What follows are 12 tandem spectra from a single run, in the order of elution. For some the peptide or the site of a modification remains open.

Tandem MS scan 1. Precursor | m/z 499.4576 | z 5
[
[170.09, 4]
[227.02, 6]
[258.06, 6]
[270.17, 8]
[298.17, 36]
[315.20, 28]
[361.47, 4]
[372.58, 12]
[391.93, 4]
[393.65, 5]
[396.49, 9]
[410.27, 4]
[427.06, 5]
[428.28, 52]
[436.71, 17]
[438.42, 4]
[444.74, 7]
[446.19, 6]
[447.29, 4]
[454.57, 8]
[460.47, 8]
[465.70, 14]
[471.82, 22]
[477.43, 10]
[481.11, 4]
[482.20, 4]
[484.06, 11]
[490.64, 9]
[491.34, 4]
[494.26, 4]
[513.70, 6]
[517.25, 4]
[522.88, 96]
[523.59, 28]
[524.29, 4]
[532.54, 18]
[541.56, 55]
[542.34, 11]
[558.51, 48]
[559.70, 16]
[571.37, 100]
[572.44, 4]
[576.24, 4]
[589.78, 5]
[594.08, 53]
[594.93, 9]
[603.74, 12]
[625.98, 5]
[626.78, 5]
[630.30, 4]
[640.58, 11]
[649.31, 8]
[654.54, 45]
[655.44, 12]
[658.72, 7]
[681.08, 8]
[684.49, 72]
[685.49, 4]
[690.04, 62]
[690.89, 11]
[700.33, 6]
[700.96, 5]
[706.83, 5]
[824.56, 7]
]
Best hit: AWTIHKGDTAPEAAGVIHTDFQK (highly likely, 90%)
Explained intensity: 40% | Backbone bonds with an ion: 5 of 22 | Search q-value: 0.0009 | Species: Cutibacterium granulosum | Precursor neutral mass: 2492.252 Da
Peaks accounted for:
- y(11)+++, 396.49
- b(12)+++, 436.71
- y(13)+++, 471.82
- b(14)+++, 484.06
- y(9)++, 522.88
- b(10)++, 541.56
- y(10)++, 558.51
- b(11)++, 589.78
- y(11)++, 594.08
- y(12)-H2O++, 649.31
- b(12)++, 654.54
- b(13)++, 690.04

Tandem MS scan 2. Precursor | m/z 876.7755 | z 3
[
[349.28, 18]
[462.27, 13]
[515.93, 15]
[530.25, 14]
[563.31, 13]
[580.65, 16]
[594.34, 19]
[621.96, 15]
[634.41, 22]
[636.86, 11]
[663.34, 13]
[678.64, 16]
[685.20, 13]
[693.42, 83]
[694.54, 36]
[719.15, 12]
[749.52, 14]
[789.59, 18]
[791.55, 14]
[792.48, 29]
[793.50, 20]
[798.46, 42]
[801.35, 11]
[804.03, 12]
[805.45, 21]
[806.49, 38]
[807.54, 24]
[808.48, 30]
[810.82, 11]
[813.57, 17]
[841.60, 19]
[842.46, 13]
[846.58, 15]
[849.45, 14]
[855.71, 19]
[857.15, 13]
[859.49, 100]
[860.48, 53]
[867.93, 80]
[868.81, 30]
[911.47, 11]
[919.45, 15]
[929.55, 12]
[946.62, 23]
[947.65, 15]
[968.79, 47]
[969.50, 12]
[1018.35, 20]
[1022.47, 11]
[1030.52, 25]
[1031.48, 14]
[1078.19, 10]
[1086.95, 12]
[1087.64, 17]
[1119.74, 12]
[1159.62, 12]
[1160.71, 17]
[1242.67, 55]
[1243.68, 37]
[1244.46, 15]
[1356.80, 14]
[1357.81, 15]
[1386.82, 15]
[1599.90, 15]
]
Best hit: GLTGQHVDTLHLNPDTHVYAFHR (almost certain, 99%)
Explained intensity: 38% | Backbone bonds with an ion: 11 of 22 | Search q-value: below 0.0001 | Species: Cutibacterium granulosum | Precursor neutral mass: 2627.305 Da
Peaks accounted for:
- y(8)++, 515.93
- y(4), 530.25
- b(11)++, 580.65
- b(6), 594.34
- y(10)++, 621.96
- b(12)++, 636.86
- y(5) or b(7), 693.42
- y(6), 792.48
- y(13)++, 804.03
- b(8), 808.48
- b(16)-H2O++, 841.60
- b(17)++, 919.45
- y(7), 929.55
- b(18)++ or y(16)++, 968.79
- y(17)++, 1018.35
- b(10), 1022.47
- y(8), 1030.52
- y(8) iso1, 1031.48
- y(18)++, 1086.95
- b(11), 1159.62
- y(10), 1242.67
- y(10) iso1, 1243.68
- y(11), 1356.80
- b(13), 1386.82

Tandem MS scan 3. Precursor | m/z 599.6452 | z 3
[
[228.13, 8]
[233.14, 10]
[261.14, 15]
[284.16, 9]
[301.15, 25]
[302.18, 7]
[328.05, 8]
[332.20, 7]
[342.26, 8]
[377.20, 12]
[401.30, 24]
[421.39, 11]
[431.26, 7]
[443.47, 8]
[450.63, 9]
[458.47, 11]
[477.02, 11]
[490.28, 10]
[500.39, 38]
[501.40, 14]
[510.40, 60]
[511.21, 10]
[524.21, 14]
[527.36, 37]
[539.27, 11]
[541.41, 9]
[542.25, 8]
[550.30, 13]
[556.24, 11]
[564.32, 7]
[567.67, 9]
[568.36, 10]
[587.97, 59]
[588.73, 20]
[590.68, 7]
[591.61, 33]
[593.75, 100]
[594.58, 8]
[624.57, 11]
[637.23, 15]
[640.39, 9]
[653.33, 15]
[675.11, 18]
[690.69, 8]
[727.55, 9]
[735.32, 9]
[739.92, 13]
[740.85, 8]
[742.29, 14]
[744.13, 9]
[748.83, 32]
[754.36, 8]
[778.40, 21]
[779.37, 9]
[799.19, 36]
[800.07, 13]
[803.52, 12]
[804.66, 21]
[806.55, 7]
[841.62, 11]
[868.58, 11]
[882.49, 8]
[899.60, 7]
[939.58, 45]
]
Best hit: VTTFTLDPPHDDIGLR (highly likely, 90%)
Explained intensity: 32% | Backbone bonds with an ion: 7 of 15 | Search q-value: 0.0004 | Species: Cutibacterium granulosum | Precursor neutral mass: 1795.914 Da
Peaks accounted for:
- b(3)-H2O, 284.16
- b(4)-H2O, 431.26
- y(4), 458.47
- y(9)++, 510.40
- b(5), 550.30
- y(10)++, 567.67
- p-H2O+++, 593.75
- y(11)++, 624.57
- y(12)++, 675.11
- y(13)++, 748.83
- b(7), 778.40
- b(7) iso1, 779.37
- y(14)++, 799.19

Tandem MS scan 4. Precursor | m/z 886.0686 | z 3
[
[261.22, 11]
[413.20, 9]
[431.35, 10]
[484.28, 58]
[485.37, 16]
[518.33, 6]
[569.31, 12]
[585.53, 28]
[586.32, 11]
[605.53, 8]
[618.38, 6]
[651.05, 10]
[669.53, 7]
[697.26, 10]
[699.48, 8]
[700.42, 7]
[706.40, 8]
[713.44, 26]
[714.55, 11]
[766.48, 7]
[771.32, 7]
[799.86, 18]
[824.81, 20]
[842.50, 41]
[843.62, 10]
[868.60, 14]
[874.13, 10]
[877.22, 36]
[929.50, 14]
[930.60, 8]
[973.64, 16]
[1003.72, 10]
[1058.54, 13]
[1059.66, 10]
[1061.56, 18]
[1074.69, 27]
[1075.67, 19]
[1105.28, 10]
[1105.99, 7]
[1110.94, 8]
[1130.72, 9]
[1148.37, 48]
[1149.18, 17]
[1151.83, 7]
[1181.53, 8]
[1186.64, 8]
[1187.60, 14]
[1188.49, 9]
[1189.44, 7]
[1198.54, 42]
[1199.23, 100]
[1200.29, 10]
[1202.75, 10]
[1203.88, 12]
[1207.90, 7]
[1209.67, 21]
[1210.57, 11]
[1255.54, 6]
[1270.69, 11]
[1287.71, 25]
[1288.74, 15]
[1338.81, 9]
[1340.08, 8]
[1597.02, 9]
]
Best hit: FLTSSDDGWTAHEPTETYSWTPK (almost certain, 99%)
Explained intensity: 24% | Backbone bonds with an ion: 9 of 22 | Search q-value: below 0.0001 | Precursor neutral mass: 2655.184 Da
Peaks accounted for:
- b(2), 261.22
- b(4)-H2O, 431.35
- b(5)-H2O, 518.33
- y(10)++, 605.53
- y(5), 618.38
- b(12)-H2O++ or b(6), 651.05
- b(7), 766.48
- y(14)++, 824.81
- b(17)-H2O++, 929.50
- y(17)++, 1003.72
- y(20)++, 1148.37
- b(11), 1181.53
- y(21)++, 1198.54
- y(10), 1209.67
- y(10) iso1, 1210.57
- y(11), 1338.81

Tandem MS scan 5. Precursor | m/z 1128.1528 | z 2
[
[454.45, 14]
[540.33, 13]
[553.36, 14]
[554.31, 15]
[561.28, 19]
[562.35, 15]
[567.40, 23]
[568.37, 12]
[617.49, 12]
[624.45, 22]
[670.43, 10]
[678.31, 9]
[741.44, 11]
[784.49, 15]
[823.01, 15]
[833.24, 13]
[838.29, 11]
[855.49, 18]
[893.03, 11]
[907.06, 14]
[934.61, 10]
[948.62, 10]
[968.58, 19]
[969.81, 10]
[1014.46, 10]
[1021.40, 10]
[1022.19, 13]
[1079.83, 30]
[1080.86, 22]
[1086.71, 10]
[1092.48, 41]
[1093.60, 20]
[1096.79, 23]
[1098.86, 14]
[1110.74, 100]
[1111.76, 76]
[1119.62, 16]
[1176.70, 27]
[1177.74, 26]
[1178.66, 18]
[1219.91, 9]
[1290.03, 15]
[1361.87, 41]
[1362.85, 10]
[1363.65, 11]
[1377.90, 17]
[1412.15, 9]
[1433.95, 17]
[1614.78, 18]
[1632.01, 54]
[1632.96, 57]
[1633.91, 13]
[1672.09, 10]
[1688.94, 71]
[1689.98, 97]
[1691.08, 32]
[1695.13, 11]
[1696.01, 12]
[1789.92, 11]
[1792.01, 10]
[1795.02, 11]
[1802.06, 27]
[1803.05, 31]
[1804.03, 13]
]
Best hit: KVIILGPTGSIGTQTLDVISSR (highly likely, 90%)
Explained intensity: 35% | Backbone bonds with an ion: 8 of 21 | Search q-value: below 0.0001 | Species: Cutibacterium granulosum | Precursor neutral mass: 2254.291 Da
Peaks accounted for:
- b(4), 454.45
- y(5), 561.28
- b(5), 567.40
- b(6), 624.45
- b(10)-H2O, 948.62
- b(11), 1079.83
- b(11) iso1, 1080.86
- y(10), 1119.62
- y(11), 1176.70
- b(13)-H2O, 1219.91
- y(12), 1290.03
- y(14), 1433.95
- y(16), 1632.01
- y(16) iso1, 1632.96
- y(17), 1688.94
- b(17), 1695.13
- b(17) iso1, 1696.01
- y(18), 1802.06
- y(18) iso1, 1803.05

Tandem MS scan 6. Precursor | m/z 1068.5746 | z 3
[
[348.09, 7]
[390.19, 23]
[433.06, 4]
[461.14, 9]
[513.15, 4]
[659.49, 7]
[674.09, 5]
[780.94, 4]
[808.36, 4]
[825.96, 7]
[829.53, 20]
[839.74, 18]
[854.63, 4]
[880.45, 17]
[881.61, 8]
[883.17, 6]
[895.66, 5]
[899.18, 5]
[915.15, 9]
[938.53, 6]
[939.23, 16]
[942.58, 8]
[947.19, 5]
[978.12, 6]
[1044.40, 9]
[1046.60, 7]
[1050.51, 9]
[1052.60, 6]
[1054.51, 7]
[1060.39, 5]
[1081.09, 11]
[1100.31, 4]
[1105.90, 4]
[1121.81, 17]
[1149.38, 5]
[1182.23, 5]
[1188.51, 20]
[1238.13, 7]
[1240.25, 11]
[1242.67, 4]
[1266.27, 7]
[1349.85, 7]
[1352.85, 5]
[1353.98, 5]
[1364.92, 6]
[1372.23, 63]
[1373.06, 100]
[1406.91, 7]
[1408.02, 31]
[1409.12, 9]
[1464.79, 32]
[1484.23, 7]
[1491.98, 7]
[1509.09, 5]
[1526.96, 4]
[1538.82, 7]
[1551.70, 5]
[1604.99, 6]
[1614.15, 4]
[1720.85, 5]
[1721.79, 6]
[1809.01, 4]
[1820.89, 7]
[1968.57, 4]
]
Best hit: YIIAPDGVSQGQAILSGPEADIKPGNNLPLR (highly likely, 90%)
Explained intensity: 42% | Backbone bonds with an ion: 9 of 30 | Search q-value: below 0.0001 | Precursor neutral mass: 3202.702 Da
Peaks accounted for:
- b(3), 390.19
- b(4), 461.14
- b(8), 829.53
- y(16)++, 839.74
- y(8), 880.45
- y(8) iso1, 881.61
- y(27)+++, 915.15
- y(28)+++, 939.23
- b(10), 1044.40
- y(21)++, 1081.09
- y(10), 1121.81
- y(23)++, 1188.51
- y(25)++, 1266.27
- b(27)++, 1353.98
- y(27)++, 1372.23
- y(28)++, 1408.02
- b(15), 1526.96

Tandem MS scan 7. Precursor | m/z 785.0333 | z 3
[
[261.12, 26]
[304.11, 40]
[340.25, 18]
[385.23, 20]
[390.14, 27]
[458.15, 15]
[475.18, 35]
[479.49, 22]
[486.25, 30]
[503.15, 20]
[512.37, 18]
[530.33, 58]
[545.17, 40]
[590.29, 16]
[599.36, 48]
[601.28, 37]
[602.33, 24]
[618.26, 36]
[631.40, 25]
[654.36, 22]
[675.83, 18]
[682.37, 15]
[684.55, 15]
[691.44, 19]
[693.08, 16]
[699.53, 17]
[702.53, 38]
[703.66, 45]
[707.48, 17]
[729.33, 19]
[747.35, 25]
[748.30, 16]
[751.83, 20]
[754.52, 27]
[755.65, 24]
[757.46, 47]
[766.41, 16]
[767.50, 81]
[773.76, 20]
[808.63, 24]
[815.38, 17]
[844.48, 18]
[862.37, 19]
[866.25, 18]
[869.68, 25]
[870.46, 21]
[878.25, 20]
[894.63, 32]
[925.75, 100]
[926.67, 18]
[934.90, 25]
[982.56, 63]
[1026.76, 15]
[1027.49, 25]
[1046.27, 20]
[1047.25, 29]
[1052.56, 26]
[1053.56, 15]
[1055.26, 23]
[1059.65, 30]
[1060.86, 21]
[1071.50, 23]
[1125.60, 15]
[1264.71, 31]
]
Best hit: AGDAGNDTAPDVPTSPVGGPGATIES (about even, 60%); else something unlisted (about even, 40%)
Precursor neutral mass: 2352.078 Da
Peaks accounted for:
- b(6), 486.25
- b(7), 601.28
- b(8), 702.53
- y(12), 1071.50

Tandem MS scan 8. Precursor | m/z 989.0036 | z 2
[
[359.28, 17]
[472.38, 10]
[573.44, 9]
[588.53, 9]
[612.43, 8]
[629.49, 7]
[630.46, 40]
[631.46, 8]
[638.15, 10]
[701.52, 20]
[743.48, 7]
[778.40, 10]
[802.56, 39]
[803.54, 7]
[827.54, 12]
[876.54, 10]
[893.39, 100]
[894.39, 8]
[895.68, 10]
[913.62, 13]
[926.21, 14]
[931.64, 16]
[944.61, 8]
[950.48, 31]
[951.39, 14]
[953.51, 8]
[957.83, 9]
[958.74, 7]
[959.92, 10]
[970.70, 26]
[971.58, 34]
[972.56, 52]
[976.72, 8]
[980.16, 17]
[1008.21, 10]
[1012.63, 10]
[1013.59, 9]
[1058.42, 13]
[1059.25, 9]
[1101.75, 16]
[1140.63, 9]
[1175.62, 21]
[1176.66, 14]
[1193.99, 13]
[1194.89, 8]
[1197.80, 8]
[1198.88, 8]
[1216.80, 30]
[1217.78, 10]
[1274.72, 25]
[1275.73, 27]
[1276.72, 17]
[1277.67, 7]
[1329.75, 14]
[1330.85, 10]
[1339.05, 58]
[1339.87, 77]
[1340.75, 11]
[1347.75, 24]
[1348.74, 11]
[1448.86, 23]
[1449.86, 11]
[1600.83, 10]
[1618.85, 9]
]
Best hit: AQESLTMDLGETAGTIAIR (almost certain, 99%)
Explained intensity: 46% | Backbone bonds with an ion: 10 of 18 | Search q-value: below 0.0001 | Species: Cutibacterium granulosum | Precursor neutral mass: 1975.993 Da
Peaks accounted for:
- y(3), 359.28
- y(4), 472.38
- y(5), 573.44
- b(6)-H2O, 612.43
- y(6) or b(6), 630.46
- y(7), 701.52
- b(7)-H2O, 743.48
- y(8), 802.56
- y(8) iso1, 803.54
- b(8), 876.54
- y(9)-H2O, 913.62
- y(9), 931.64
- y(18)-H2O++, 944.61
- y(18)++, 953.51
- b(9)-H2O or y(10)-NH3, 971.58
- b(9)-NH3, 972.56
- p-H2O++, 980.16
- y(11), 1101.75
- b(11), 1175.62
- b(11) iso1, 1176.66
- y(12), 1216.80
- y(12) iso1, 1217.78
- b(12), 1276.72
- b(12) iso1, 1277.67
- b(13)-H2O or y(13)-H2O, 1329.75
- y(13) or b(13), 1347.75
- y(14), 1448.86
- y(14) iso1, 1449.86
- b(16)-H2O, 1600.83
- b(16), 1618.85

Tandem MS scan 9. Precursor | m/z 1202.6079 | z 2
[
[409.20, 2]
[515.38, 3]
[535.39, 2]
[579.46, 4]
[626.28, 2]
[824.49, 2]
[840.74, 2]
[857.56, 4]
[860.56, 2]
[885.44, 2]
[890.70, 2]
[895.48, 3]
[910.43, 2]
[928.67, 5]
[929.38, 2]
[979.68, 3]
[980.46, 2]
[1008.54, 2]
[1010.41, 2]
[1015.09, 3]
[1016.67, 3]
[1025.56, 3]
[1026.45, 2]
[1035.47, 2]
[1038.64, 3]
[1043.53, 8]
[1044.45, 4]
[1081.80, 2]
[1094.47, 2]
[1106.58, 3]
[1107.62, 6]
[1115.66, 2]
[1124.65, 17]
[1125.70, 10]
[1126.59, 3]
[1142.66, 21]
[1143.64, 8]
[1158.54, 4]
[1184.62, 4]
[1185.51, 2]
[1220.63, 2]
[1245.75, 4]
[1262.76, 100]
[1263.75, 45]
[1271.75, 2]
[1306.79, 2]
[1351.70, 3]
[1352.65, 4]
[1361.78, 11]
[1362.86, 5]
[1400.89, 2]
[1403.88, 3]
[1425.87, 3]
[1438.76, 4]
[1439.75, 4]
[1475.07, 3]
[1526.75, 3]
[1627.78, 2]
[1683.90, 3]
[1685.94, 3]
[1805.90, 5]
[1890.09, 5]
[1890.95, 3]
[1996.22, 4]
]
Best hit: TIAVDDGSGNLVPADGLETAVYAR (highly likely, 90%)
Explained intensity: 62% | Backbone bonds with an ion: 5 of 23 | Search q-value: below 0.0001 | Species: Cutibacterium granulosum | Precursor neutral mass: 2403.201 Da
Peaks accounted for:
- y(3), 409.20
- y(5), 579.46
- y(9), 979.68
- b(11)-H2O, 1025.56
- b(11), 1043.53
- b(11) iso1, 1044.45
- b(12)-H2O, 1124.65
- b(12), 1142.66
- b(12) iso1, 1143.64
- y(12)-NH3, 1245.75
- y(12), 1262.76
- y(12) iso1, 1263.75
- y(13), 1361.78
- y(13) iso1, 1362.86
- b(15), 1425.87
- b(21), 1996.22

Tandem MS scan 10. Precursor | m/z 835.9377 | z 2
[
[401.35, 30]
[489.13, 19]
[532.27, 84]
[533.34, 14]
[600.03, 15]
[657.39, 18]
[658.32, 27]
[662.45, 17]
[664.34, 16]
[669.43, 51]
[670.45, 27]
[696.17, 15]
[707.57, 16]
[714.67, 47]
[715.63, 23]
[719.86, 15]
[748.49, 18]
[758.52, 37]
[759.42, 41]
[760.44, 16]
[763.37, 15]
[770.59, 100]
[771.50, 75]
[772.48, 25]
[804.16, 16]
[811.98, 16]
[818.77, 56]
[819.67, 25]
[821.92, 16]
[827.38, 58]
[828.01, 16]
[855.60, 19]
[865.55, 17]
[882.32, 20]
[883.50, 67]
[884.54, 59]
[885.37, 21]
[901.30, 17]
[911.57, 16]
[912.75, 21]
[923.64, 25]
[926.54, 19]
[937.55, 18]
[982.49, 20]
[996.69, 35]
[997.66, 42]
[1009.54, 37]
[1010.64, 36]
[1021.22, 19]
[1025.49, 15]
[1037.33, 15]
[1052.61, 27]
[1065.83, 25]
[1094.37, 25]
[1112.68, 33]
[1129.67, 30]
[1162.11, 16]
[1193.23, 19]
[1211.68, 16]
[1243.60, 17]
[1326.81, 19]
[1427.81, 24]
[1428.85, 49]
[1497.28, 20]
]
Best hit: GWTTNDLLTHMLLR (almost certain, 99%)
Explained intensity: 33% | Backbone bonds with an ion: 7 of 13 | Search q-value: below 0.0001 | Species: Cutibacterium granulosum | Precursor neutral mass: 1669.861 Da
Peaks accounted for:
- y(3), 401.35
- y(4) or a(5), 532.27
- b(6)-H2O, 657.39
- b(6)-NH3, 658.32
- y(5), 669.43
- y(5) iso1, 670.45
- y(12)++, 714.67
- y(6), 770.59
- p-H2O++, 827.38
- y(7)-H2O, 865.55
- y(7), 883.50
- y(8), 996.69
- y(11), 1326.81
- y(12), 1427.81

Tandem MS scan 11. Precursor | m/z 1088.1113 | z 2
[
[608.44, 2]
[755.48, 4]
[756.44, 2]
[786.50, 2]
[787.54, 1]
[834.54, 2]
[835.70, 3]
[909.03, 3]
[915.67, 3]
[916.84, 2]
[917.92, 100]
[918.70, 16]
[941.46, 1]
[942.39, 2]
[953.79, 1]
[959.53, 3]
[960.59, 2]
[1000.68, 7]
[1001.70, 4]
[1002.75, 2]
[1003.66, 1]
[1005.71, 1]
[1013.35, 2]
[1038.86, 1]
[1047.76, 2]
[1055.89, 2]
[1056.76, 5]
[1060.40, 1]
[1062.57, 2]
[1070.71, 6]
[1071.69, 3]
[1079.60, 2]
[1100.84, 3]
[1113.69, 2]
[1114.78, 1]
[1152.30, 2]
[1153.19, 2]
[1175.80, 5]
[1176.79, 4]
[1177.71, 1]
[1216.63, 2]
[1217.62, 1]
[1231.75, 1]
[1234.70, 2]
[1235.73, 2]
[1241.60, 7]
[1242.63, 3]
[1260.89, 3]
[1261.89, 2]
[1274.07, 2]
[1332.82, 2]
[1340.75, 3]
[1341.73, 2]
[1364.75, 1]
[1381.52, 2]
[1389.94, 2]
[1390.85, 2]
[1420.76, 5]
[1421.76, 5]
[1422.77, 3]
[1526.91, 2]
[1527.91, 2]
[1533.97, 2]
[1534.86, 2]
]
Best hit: LLDPPLHEFLPSLVEQSLK (highly likely, 90%)
Explained intensity: 52% | Backbone bonds with an ion: 6 of 18 | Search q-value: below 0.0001 | Precursor neutral mass: 2174.208 Da
Peaks accounted for:
- b(8), 915.67
- b(8) iso1, 916.84
- y(16)++, 917.92
- y(9), 1000.68
- y(9) iso1, 1001.70
- y(10), 1113.69
- y(10) iso1, 1114.78
- b(10), 1175.80
- b(10) iso1, 1176.79
- y(11), 1260.89
- y(11) iso1, 1261.89
- y(12), 1389.94
- y(12) iso1, 1390.85
- y(13), 1526.91
- y(13) iso1, 1527.91

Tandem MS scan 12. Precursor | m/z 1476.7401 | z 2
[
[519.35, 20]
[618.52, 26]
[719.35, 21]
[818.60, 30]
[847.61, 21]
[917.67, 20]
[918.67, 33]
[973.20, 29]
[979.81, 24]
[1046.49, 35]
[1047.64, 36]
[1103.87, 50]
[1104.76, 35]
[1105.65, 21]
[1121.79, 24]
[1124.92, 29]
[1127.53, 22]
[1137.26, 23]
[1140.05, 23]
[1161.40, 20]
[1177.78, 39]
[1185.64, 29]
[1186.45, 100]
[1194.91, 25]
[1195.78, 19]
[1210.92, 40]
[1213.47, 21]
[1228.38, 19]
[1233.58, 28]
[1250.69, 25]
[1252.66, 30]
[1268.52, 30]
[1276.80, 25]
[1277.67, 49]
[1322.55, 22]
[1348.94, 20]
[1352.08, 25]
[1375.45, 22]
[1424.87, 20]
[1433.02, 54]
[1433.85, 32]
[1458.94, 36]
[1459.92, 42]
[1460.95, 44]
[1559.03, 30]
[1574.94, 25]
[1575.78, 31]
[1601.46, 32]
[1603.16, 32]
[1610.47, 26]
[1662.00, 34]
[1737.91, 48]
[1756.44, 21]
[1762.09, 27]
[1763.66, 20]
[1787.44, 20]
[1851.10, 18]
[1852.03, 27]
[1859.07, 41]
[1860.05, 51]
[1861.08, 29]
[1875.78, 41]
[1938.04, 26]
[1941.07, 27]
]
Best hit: LQGELGFEDLLYDDQIGEVSIVGVGMR (highly likely, 90%)
Explained intensity: 22% | Backbone bonds with an ion: 10 of 26 | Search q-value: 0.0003 | Precursor neutral mass: 2951.466 Da
Peaks accounted for:
- y(5), 519.35
- y(6), 618.52
- y(8), 818.60
- y(9), 917.67
- y(10), 1046.49
- y(11), 1103.87
- y(11) iso1, 1104.76
- y(14), 1459.92
- y(14) iso1, 1460.95
- y(15), 1574.94
- y(15) iso1, 1575.78
- y(16), 1737.91
- y(17), 1851.10

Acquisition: This one is from Cutibacterium granulosum DSM 20700. Peptides were generated by digestion with trypsin. MS instrument: Orbitrap Fusion Lumos | fragmentation: CID. MS2 resolution: low (0.5 m/z tolerance).